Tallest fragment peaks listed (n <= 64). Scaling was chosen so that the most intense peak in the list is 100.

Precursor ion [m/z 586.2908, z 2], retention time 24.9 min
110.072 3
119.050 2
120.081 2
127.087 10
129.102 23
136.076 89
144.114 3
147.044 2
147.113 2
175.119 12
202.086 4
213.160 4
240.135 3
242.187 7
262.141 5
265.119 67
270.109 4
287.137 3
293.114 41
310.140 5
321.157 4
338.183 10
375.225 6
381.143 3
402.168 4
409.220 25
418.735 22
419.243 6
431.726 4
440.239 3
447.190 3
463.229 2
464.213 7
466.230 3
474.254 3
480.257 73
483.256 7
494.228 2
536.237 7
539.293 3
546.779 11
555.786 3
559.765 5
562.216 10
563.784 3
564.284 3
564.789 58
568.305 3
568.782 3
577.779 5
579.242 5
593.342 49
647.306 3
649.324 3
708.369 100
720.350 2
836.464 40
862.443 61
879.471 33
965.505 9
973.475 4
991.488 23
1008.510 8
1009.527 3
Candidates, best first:
1. YEK(+43.01)DIAAYR - 90%
Mods: carbamylation on K3
Error: +0.1 ppm
Share of listed intensity explained: 68%
Backbone bonds with an ion: 8 of 8
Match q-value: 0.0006
Precursor neutral mass: 1170.567 Da
Order not fixed by the main ion series: none
Ion assignments:
110.072 3 ?
119.050 2 ?
120.081 2 ?
127.087 10 ?
129.102 23 ?
136.076 89 immonium Y
144.114 3 ?
147.044 2 ?
147.113 2 ?
175.119 12 y1
202.086 4 ?
213.160 4 ?
240.135 3 ?
242.187 7 ?
262.141 5 ?
265.119 67 a2
270.109 4 ?
287.137 3 K(+43.01)D internal
293.114 41 b2
310.140 5 ?
321.157 4 y2-NH3
338.183 10 y2
375.225 6 ?
381.143 3 ?
402.168 4 ?
409.220 25 y3
418.735 22 ?
419.243 6 ?
431.726 4 y7-NH3++
440.239 3 y7++
447.190 3 b3-NH3
463.229 2 y4-NH3
464.213 7 b3
466.230 3 ?
474.254 3 ?
480.257 73 y4
483.256 7 ?
494.228 2 ?
536.237 7 ?
539.293 3 ?
546.779 11 ?
555.786 3 ?
559.765 5 ?
562.216 10 b4-NH3
563.784 3 ?
564.284 3 ?
564.789 58 ?
568.305 3 ?
568.782 3 ?
577.779 5 parent-NH3++
579.242 5 b4
593.342 49 y5
647.306 3 ?
649.324 3 ?
708.369 100 y6
720.350 2 ?
836.464 40 ?
862.443 61 y7-NH3
879.471 33 y7
965.505 9 ?
973.475 4 ?
991.488 23 y8-NH3
1008.510 8 y8
1009.527 3 ?

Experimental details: Material from Homo sapiens was analysed. Digested with trypsin. The mass spectrometer used was Orbitrap Exploris 480, with HCD as the fragmentation method.